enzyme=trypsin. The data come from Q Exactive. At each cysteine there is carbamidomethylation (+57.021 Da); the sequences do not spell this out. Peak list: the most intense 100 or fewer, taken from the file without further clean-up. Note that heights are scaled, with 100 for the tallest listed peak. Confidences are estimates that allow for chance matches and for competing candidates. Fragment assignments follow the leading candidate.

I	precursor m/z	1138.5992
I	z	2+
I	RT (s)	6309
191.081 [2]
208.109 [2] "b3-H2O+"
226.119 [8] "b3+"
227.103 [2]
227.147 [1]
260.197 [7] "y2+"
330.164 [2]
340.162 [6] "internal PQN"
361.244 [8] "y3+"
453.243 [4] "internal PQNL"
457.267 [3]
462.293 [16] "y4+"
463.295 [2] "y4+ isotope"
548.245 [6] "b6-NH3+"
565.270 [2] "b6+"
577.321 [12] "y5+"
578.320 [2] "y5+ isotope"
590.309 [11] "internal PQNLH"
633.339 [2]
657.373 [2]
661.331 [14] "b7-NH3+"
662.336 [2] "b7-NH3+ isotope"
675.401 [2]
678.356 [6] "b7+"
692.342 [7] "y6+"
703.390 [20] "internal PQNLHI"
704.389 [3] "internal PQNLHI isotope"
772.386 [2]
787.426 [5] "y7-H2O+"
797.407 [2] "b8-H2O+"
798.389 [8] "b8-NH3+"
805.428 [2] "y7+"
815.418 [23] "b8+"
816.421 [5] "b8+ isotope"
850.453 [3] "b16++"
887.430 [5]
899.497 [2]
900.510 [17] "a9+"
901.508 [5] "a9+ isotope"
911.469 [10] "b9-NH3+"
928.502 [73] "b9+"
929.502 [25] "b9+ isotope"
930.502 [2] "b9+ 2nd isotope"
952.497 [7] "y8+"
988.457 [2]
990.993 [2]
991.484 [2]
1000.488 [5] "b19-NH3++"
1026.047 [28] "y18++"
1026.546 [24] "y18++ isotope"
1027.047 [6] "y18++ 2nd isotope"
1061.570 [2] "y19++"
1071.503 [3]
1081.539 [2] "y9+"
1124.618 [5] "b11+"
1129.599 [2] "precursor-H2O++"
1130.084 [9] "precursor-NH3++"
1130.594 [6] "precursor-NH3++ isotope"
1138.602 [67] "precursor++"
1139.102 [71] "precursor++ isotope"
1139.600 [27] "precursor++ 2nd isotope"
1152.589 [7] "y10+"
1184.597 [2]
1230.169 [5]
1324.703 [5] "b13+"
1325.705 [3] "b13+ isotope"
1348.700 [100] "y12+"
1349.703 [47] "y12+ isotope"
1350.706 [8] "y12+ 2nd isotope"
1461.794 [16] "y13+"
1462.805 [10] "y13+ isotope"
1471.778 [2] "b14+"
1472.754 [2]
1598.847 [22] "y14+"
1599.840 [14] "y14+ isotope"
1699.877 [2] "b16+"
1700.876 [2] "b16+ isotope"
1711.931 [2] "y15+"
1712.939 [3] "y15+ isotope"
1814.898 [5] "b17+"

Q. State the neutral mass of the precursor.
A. The m/z less the proton mass (1.00728), all multiplied by 2, is 2275.184 Da.

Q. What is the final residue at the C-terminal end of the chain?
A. Residue: lysine (K).

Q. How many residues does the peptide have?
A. Residues: 21.

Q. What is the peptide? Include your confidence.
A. GPAPQNLHIPVAEFLDDTTIK
Est. probability: 0.99

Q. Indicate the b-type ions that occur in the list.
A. b3, b6, b7, b8, b9, b11, b13, b14, b16 and b17.

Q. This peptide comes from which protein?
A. Ubiquinol-cytochrome c reductase iron-sulfur subunit (petA, P05417), residues 168 to 188.